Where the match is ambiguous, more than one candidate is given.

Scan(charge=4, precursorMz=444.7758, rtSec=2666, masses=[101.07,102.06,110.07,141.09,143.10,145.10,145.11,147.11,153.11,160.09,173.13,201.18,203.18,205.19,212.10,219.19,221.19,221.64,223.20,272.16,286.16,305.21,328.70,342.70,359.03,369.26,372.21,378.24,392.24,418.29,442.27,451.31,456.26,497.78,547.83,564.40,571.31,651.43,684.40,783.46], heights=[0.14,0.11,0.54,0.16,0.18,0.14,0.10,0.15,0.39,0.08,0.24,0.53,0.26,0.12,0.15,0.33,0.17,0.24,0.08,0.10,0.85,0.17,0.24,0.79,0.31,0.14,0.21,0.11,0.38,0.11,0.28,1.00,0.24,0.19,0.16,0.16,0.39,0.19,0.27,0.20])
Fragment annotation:
y1 +K[+304.2054]: 451.31
y2 +L: 564.40
y3 +S: 651.43
b1 +[+304.2054]-H: 442.27
b1++: 221.64
b2 +E: 571.31
b2++: 286.16
b3 +I: 684.40
b3++: 342.70
b4 +V: 783.46
b4++: 392.24
b5++ +Q: 456.26
b6-H2O++: 497.78
Imm-Q: 101.07
Imm-E: 102.06
Imm-H: 110.07
intact tag: 305.21
Hits:
- [+304.2054]-HEIVQTLSLK[+304.2054] - 99%
Mods: an iTRAQ 8-plex tag on the N-terminus and an iTRAQ 8-plex tag on K10
Chemical formula: C66[13C]14H138N20[15N]2O22
Precursor error: -1.4 ppm
Matched intensity: 58%
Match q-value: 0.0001
Species: Homo sapiens
Neutral mass: 1775.074 Da

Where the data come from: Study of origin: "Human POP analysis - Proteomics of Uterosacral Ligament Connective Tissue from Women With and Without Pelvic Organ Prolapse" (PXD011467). In terms of species, the sample is from Homo sapiens. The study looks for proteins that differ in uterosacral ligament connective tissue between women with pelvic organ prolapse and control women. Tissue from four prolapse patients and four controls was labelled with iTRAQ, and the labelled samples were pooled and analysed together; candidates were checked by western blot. Experimental condition: material: uterosacral ligament connective tissue. The proteins were cleaved with trypsin. Spectra were acquired on Q Exactive.